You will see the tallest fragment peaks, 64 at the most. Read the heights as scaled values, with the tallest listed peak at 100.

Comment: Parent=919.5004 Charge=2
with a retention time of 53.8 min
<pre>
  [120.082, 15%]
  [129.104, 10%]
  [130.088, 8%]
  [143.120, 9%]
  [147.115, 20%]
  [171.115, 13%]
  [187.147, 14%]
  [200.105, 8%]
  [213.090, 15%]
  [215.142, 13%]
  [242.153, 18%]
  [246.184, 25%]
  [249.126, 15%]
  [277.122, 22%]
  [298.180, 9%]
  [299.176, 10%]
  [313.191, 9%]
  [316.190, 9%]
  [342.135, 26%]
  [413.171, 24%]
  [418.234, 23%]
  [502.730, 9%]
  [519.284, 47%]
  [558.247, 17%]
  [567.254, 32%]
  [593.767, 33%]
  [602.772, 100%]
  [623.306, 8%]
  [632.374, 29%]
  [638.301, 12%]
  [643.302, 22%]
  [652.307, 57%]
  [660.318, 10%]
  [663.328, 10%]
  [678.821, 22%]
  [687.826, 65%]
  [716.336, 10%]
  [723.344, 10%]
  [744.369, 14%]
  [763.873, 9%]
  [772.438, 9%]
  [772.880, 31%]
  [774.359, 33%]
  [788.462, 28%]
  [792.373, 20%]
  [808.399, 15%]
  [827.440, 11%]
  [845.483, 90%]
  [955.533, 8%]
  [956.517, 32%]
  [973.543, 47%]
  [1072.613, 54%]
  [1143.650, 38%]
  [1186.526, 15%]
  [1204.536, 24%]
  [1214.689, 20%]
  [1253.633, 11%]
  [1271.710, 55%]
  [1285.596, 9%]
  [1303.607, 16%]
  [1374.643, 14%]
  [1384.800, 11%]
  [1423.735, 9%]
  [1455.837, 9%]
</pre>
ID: TITVAVDTYVTHAVYGK
Estimated confidence: high, 90%
Modified residues: none
Theoretical neutral mass: 1836.9622 Da
Intensity explained: 10%
Backbone bonds with an ion: 6 of 16
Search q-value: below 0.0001
Residues whose order the peaks leave open: T1-I2, A5-V6, D7-T8, Y9-G16
Peak assignments:
519.28,y9++
147.12,y1
187.15,a2
215.14,b2
1253.63,y11
129.10,y1-H2O
298.18,b3-H2O
1423.74,y13
316.19,b3
130.09,y1-NH3

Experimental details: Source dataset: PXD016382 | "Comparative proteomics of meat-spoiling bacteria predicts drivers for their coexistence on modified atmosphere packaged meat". Conditions of this sample: material: bacterial cells; medium: meat simulation medium; time: exponential growth phase. The proteins underwent trypsin digestion. Mass spectrometer Q Exactive HF-X, fragmentation HCD.